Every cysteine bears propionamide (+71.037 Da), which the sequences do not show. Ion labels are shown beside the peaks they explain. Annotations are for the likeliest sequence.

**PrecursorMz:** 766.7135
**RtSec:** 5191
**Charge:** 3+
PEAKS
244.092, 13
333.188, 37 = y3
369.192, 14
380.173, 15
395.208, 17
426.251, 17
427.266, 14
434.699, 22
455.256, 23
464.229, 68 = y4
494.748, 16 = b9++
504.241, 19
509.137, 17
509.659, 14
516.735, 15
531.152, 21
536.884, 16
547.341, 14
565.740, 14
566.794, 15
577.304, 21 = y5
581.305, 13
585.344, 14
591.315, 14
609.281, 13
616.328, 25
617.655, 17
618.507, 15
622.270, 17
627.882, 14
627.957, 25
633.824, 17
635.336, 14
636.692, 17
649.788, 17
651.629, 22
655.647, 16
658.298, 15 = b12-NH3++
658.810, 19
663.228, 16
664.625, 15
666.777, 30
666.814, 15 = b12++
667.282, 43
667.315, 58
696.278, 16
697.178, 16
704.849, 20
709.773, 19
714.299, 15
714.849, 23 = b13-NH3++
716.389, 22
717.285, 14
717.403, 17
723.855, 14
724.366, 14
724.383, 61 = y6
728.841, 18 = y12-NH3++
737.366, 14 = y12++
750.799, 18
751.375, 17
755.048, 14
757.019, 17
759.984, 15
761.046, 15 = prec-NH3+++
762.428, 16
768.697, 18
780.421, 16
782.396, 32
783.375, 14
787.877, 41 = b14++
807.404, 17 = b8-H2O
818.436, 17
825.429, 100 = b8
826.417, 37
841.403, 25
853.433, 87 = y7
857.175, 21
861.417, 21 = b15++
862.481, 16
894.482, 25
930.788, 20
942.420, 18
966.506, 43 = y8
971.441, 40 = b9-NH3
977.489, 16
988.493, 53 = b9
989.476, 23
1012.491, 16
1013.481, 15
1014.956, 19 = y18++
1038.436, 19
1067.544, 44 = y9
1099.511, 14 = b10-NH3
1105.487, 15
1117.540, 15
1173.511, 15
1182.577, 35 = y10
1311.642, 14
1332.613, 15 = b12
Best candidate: LRPDANSAYQDTLEFLMASR, probability 99%
Modified residues: none
Chemical formula: C99H156N28O33S
Calculated mass: 2297.1110 Da
Error: +3.3 ppm
Matched intensity: 37%
Backbone bonds with an ion: 11 of 19
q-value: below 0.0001
Source protein: FERM, ARHGEF and pleckstrin domain-containing protein 1 (FARP1, Q9Y4F1)
Protein's organism: Homo sapiens
Neutral mass: 2297.119 Da
Residues whose order the peaks leave open: L1-R2, P3-A8, A18-R20

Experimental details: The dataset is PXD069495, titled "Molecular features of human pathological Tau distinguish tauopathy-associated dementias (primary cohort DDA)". Organism(s): Homo sapiens. Sample conditions: material: cerebral cortex; clinical group: chronic traumatic encephalopathy; extract: sarkosyl-insoluble fraction. Digest: trypsin. Instrument used: timsTOF Pro.